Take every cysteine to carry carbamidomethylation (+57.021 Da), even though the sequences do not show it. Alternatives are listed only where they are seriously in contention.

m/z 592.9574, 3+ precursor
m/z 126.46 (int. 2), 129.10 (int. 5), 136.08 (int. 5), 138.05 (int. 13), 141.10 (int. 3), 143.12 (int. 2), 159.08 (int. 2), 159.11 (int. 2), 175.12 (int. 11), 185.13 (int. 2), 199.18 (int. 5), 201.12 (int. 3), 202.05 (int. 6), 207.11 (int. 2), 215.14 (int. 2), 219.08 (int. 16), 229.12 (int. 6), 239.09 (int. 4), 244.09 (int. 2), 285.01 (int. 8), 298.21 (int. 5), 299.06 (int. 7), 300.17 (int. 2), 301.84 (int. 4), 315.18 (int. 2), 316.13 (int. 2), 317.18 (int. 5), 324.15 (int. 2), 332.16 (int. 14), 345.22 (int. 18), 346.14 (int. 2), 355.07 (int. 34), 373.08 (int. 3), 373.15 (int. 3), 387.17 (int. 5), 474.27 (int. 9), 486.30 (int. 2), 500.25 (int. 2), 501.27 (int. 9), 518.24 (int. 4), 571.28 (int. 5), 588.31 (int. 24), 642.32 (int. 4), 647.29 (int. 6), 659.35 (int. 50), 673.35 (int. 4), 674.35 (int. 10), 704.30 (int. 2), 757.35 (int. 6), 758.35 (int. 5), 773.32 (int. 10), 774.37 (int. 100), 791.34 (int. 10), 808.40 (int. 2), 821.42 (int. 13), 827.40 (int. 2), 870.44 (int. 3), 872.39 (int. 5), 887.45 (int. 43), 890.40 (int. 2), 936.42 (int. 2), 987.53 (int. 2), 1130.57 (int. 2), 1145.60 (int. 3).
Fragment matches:
m/z 175.12: y1
m/z 345.22: y3
m/z 474.27: y4
m/z 588.31: y5
m/z 659.35: y6
m/z 774.37: y7
m/z 887.45: y8
m/z 1130.57: y11
m/z 219.08: b2
m/z 332.16: b3
m/z 518.24: b4
m/z 647.29: b5
m/z 704.30: b6
m/z 791.34: b7
m/z 890.40: b8
m/z 571.28: y5-17
m/z 642.32: y6-17
m/z 757.35: y7-17
m/z 870.44: y8-17
m/z 773.32: b7-18
m/z 872.39: b8-18
m/z 201.12: LD-28 internal
m/z 229.12: LD internal
m/z 244.09: NE internal
m/z 300.17: IW internal
m/z 316.13: WE internal
m/z 373.15: WEG internal
Peptide: AM(ox)IWEGSVLDANEGIR
Estimated confidence: 99%
Mods: oxidation on M2; Calculated monoisotopic mass: 1775.8512 Da; Intensity explained: 66%; Bonds covered: 13 of 15; Species: Sordaria macrospora

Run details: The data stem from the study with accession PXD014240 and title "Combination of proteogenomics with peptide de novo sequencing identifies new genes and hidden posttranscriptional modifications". The sample was taken from Sordaria macrospora. Recorded for this sample: strain: R19027 (wild type); genotype: wild type; genome: PRJNA391581; material: mycelium; time: 7 days; medium: BMM liquid medium; method: trypsin digestion, pH 8. The peptides result from digestion with trypsin.